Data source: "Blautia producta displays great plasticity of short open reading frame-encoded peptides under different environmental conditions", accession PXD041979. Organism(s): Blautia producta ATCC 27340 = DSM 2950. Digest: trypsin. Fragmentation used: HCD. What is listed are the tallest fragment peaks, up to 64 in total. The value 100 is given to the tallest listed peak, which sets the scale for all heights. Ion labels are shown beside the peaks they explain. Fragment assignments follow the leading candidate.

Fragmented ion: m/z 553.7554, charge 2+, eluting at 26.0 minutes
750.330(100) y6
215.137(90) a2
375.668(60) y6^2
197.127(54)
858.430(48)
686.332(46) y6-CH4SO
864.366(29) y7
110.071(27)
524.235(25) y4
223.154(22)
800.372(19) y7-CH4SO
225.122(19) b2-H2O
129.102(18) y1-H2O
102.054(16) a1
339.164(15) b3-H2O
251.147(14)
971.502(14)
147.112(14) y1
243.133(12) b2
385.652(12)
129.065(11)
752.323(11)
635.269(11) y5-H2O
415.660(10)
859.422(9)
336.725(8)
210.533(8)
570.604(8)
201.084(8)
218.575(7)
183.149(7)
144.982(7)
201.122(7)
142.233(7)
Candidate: EINPETM[Oxidation]EK (high, 98%)
Mods: oxidation on M7
Formula: C45H75N11O19S
Calculated monoisotopic mass: 1105.4961 Da
Matched intensity: 61%
Protein: Iron-containing alcohol dehydrogenase (GXM18_03900, A0ABX6J7A6)
Species: Blautia producta
Observed mass: 1105.496 Da